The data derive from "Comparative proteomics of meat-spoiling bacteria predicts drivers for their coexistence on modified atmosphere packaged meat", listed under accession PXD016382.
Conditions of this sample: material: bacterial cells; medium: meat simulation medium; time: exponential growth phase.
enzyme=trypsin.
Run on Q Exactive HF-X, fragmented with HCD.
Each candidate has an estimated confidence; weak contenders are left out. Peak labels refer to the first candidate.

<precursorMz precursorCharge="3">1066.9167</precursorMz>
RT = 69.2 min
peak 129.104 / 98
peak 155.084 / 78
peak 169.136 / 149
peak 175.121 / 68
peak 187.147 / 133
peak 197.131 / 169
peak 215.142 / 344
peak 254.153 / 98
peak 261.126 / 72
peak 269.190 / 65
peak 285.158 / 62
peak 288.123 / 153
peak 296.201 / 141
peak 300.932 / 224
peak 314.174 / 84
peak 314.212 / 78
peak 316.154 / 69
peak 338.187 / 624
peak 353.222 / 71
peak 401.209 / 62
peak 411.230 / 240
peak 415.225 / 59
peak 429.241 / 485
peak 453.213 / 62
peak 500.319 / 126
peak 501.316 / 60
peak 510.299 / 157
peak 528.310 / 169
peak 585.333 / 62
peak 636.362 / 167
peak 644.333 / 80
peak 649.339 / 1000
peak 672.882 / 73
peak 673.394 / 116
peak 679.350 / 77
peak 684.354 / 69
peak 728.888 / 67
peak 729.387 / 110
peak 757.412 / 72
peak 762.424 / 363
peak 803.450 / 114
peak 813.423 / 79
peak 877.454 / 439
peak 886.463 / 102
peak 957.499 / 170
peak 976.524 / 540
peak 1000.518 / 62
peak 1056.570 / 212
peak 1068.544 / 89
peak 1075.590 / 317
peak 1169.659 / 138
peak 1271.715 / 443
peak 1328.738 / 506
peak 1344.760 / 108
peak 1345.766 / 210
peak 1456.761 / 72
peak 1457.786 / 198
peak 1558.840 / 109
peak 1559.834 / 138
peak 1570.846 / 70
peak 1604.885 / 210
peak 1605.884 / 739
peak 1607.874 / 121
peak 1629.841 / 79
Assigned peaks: 175.121 -> y1 +R, 338.187 -> y2 +Y, 453.213 -> y3 +D, 649.339 -> y5 +PV, 762.424 -> y6 +I, 877.454 -> y7 +D, 976.524 -> y8 +V, 1075.590 -> y9 +V, 1271.715 -> y11 +PV, 636.362 -> y11^2+, 1328.738 -> y12 +G, 1457.786 -> y13 +E, 729.387 -> y13^2+, 1558.840 -> y14 +T, 644.333 -> b6, 757.412 -> b7 +L, 886.463 -> b8 +E, 957.499 -> b9 +A, 1056.570 -> b10 +V, 1169.659 -> b11 +L, 585.333 -> b11^2+, 1456.761 -> b14 +SEA, 728.888 -> b14^2+, 155.084 -> int GP, 169.136 -> int PV-CO, 197.131 -> int PV, 254.153 -> int GPV, 288.123 -> int SEA, 296.201 -> int PVV, 314.174 -> int LEA, 316.154 -> int SDL, 353.222 -> int GPVV, 401.209 -> int LSEA, 415.225 -> int VSDL, 510.299 -> int PVVVD, 1559.834 -> y14 isotope
Proposed peptides:
1) VDKVSDLEAVLSEALATEGPVVVDIPVDYR (99%)
PTMs: none
Calculated monoisotopic mass: 3197.6707 Da
Mass error: +18.0 ppm
Bond coverage: 19 of 29
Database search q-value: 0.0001
Protein: Acetolactate synthase AlsS (CNY62_11360, A0A1D2LI52)
Protein positions: 518-547
Likely co-fragmented peptide: TLVDVPYPLDISISEIMVK, 2+, precursor 1066.60. Ions: 215.142 -> b2, 314.212 -> b3, 429.241 -> b4, 528.310 -> b5, 1344.760 -> y12, 1604.885 -> y14